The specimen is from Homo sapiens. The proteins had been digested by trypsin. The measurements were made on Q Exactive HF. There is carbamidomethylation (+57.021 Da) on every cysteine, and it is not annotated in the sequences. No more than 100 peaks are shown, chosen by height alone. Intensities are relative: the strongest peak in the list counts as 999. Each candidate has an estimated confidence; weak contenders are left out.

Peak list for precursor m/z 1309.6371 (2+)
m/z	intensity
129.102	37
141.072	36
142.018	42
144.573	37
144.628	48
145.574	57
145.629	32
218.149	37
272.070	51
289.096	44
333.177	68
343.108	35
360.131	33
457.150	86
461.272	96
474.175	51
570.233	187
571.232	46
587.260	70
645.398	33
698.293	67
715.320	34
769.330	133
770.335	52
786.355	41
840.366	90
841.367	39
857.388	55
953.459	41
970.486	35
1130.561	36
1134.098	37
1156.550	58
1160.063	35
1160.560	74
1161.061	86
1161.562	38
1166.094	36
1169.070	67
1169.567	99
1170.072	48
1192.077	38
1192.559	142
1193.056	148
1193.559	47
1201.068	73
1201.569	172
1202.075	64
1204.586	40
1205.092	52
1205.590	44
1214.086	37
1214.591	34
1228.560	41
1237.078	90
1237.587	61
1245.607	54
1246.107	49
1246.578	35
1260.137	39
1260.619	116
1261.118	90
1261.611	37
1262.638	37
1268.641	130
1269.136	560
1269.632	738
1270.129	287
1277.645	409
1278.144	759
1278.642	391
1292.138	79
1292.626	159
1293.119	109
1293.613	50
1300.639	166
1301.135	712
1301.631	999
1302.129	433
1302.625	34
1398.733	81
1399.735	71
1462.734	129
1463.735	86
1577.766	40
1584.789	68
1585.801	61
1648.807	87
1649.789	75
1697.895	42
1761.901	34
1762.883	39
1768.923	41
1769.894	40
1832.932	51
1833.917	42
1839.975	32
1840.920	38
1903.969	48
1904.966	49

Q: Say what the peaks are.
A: 129.102 y1-H2O, 218.149 y2, 272.070 b2-NH3, 289.096 b2, 333.177 y3, 343.108 b3-NH3, 360.131 b3, 457.150 b4-NH3, 461.272 y4, 474.175 b4, 570.233 b5-NH3, 571.232 b5-NH3 isotope, 587.260 b5, 645.398 y6, 698.293 b6-NH3, 715.320 b6, 769.330 b7-NH3, 770.335 b7-NH3 isotope, 786.355 b7, 840.366 b8-NH3, 841.367 b8-NH3 isotope, 857.388 b8, 953.459 b9-NH3, 970.486 b9, 1156.550 b11, 1192.077 b22-H2O 2+, 1192.559 b22-NH3 2+, 1193.056 b22-NH3 2+ isotope, 1193.559 b22-NH3 2+ 2nd isotope, 1201.068 b22 2+, 1201.569 b22 2+ isotope, 1202.075 b22 2+ 2nd isotope, 1237.078 y23-NH3 2+, 1237.587 y23-NH3 2+ isotope, 1245.607 y23 2+, 1246.107 y23 2+ isotope, 1262.638 y11, 1277.645 precursor-CH4SO 2+, 1278.144 precursor-CH4SO 2+ isotope, 1278.642 precursor-CH4SO 2+ 2nd isotope, 1300.639 precursor-H2O 2+, 1301.135 precursor-NH3 2+, 1301.631 precursor-NH3 2+ isotope, 1302.129 precursor-NH3 2+ 2nd isotope, 1302.625 precursor-NH3 2+ 3rd isotope, 1398.733 y13-CH4SO, 1399.735 y13-CH4SO isotope, 1462.734 y13, 1463.735 y13 isotope, 1577.766 y14, 1584.789 y15-CH4SO, 1585.801 y15-CH4SO isotope, 1648.807 y15, 1761.901 y16, 1768.923 y17-CH4SO, 1832.932 y17, 1903.969 y18, 1904.966 y18 isotope

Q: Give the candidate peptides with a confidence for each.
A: QCANLQAAIADAEQRGEM[+15.9949]ALKDAK - firm

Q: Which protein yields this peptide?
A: Keratin, type II cytoskeletal 6A (KRT6A, P02538), residues 401 to 424; number of other genes with the same peptide: 1.

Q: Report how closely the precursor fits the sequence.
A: From the calculated m/z, 1309.6367, an error of +0.3 ppm follows.

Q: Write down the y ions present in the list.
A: y2, y3, y4, y6, y11, y13, y14, y15, y16, y17, y18 and y23.